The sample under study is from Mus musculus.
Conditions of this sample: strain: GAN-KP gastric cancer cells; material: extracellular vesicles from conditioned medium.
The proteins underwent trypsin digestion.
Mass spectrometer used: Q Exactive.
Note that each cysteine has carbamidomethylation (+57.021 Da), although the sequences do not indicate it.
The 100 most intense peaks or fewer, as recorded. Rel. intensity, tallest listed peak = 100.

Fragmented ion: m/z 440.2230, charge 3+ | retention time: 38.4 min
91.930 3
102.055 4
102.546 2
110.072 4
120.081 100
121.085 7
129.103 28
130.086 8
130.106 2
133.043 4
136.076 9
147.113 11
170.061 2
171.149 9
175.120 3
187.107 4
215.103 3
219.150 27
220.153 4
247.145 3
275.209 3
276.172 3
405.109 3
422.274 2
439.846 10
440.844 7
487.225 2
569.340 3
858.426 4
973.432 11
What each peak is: 147.113 (y1), 275.209 (y2), 422.274 (y3), 569.340 (y4), 858.426 (y6), 973.432 (y7), 487.225 (y7++), 247.145 (b2), 129.103 (y1-H2O), 130.086 (y1-NH3), 219.150 (a2), 187.107 (int. VD-CO), 215.103 (int. VD), 276.172 (int. FK), 405.109 (int. DCE), 102.055 (Imm-E), 120.081 (Imm-F), 133.043 (Imm-C(cam)), 121.085 (Imm-F M+1), 130.106 (y1-H2O M+1), 220.153 (a2 M+1)
Suggested sequence: FVVDCEFFKK (confidence 0.99)
PTMs: only the fixed ones
Formula: C63H91N13O16S
Precursor mass error: +3.4 ppm
Bonds covered: 7 of 9
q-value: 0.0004
Protein match: GPI inositol-deacylase (Pgap1, Q3UUQ7)
Position in protein: 451-460
Species: Mus musculus
Observed mass: 1317.647 Da
Residues the ladder does not order: F1-V2, C5-E6